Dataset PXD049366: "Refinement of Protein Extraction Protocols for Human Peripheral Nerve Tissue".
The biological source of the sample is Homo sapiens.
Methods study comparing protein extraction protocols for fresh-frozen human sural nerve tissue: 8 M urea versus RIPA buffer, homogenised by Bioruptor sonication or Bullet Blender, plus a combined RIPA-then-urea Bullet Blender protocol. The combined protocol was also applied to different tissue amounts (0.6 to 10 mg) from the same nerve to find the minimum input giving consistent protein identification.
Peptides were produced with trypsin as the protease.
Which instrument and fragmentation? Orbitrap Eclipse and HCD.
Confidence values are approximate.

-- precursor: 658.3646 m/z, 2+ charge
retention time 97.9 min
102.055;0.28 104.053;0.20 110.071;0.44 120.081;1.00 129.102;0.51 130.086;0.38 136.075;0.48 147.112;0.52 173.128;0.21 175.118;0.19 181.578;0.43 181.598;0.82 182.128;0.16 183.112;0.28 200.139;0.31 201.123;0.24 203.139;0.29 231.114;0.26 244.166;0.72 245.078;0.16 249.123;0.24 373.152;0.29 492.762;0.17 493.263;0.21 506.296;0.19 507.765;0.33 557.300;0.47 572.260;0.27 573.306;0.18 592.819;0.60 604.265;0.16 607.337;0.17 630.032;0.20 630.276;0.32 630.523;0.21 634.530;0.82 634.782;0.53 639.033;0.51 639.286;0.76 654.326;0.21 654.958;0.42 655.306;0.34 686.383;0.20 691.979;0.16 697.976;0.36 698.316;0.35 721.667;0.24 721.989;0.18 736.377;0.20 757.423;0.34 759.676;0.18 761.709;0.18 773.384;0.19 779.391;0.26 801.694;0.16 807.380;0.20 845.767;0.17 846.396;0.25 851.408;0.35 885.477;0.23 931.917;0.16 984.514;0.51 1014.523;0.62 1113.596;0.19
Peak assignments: {"203.139": "y2", "573.306": "b5", "686.383": "b6", "757.423": "b7", "885.477": "b8", "1014.523": "b9", "507.765": "b9^2", "1113.596": "b10", "557.300": "b10^2", "592.819": "b11^2", "102.055": "imm E"}
Shortlist:
1. SRLDTLAQEVAL, 99%
Formula: C56H98N16O20
Monoisotopic mass: 1314.7143 Da
Precursor mass error: +0.2 ppm
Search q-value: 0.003
From protein: Tetranectin (CLEC3B, P05452)
Species: Homo sapiens
Neutral mass: 1314.715 Da
Cleavage: one end was not made by the enzyme